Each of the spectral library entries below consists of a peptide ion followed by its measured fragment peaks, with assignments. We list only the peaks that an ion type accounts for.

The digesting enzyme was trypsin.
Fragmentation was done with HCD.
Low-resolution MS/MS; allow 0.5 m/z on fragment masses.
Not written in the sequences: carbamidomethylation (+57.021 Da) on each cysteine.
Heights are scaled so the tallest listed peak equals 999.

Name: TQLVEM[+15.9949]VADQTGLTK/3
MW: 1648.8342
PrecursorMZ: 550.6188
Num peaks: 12
147.05 137 y1
230.15 485 b2
418.31 194 y4
442.33 324 b4
519.29 415 y5
571.35 331 b5
647.57 147 y6
718.41 198 b6
762.49 904 y7
833.59 999 y8
834.67 218 y8 M+1
932.59 136 y9
Certainty: 99%